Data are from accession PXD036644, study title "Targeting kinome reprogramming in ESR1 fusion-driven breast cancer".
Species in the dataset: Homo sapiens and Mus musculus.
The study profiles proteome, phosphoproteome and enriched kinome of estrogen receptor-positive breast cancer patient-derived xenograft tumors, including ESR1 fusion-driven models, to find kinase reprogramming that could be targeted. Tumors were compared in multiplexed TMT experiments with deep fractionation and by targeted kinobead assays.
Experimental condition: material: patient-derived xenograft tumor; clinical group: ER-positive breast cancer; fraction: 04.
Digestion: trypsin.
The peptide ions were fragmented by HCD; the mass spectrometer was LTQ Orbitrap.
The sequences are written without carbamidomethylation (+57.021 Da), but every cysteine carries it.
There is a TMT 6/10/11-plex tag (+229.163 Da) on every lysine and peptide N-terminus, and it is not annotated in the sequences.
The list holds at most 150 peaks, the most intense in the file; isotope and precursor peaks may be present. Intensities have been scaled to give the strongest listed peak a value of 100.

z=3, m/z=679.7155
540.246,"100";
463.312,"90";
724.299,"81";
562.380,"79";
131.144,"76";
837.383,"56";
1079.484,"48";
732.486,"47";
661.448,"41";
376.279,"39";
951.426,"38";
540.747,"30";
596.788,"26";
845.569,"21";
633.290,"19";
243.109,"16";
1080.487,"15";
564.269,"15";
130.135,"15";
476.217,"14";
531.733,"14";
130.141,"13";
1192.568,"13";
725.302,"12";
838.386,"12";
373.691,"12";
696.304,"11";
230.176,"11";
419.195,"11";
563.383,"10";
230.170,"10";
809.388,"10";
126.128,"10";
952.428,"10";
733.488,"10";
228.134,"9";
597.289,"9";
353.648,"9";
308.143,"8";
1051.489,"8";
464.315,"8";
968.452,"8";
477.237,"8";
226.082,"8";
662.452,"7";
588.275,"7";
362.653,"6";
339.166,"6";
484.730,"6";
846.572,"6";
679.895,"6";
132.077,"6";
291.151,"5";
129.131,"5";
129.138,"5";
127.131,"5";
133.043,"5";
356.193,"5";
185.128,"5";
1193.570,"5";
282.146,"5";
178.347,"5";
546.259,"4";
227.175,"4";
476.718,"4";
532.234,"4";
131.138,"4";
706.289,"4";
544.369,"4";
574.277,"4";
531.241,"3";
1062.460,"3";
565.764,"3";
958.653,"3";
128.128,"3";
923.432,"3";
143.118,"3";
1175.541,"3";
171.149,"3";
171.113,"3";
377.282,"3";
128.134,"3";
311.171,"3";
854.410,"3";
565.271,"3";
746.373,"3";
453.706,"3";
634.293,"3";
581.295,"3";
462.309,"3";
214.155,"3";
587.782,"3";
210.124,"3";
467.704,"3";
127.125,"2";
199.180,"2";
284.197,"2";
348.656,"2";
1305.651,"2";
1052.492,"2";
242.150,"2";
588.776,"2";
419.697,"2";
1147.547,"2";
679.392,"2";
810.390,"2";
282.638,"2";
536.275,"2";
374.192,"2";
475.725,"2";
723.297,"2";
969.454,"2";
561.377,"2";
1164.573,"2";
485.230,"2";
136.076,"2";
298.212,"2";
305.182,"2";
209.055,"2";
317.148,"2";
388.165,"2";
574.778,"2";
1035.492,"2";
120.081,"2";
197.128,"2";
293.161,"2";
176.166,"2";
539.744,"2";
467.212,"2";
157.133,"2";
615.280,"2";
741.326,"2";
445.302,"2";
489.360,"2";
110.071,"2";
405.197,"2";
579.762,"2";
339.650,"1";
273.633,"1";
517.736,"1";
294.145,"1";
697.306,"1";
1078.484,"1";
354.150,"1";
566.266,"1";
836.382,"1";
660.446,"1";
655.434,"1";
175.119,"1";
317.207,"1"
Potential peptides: {"SCSCLNQLLAVVSK": "90%"}
Elemental formula: C81[13C]8H155N21[15N]2O26S2
Mass error: +4.0 ppm
Bond coverage: 13 of 13
Ion assignments: y(2) (463.312), b(4) (724.299), y(3) (562.380), reporter ion (131.144), b(5) (837.383), b(7) (1079.484), y(5) (732.486), y(4) (661.448), y(1) (376.279), b(6) (951.426), y(6) (845.569), NQ internal (243.109), b(7) 13C (1080.487), b(3) (564.269), reporter ion (130.135), reporter ion (130.141), b(8) (1192.568), b(4) 13C (725.302), b(5) 13C (838.386), a(4) (696.304), y(3) 13C (563.383), whole tag (230.170), a(5) (809.388), reporter ion (126.128), b(6) 13C (952.428), y(5) 13C (733.488), LN internal (228.134), a(7) (1051.489), y(2) 13C (464.315), b(2) (477.237), y(4) 13C (662.452), y(6) 13C (846.572), reporter ion (129.131), reporter ion (129.138), reporter ion (127.131), C(cam) immonium (133.043), LNQ internal (356.193), LA internal (185.128), b(8) 13C (1193.570), b(3)-H2O (546.259), LL internal (227.175), reporter ion (131.138), b(4)-H2O (706.289), y(3)-H2O (544.369), b(7)-NH3 (1062.460), y(7) (958.653), reporter ion (128.128), a(6) (923.432), AV-CO internal (143.118), b(8)-NH3 (1175.541), AV internal (171.113), y(1) 13C (377.282), reporter ion (128.134), b(3) 13C (565.271), QL-CO internal (214.155), reporter ion (127.125), LL-CO internal (199.180), LAV internal (284.197), b(9) (1305.651), a(7) 13C (1052.492), QL internal (242.150), a(5) 13C (810.390), a(3) (536.275), a(8) (1164.573), LLA internal (298.212), CLN internal (388.165), LA-CO internal (157.133), y(2)-H2O (445.302), a(4) 13C (697.306), b(1) (317.207)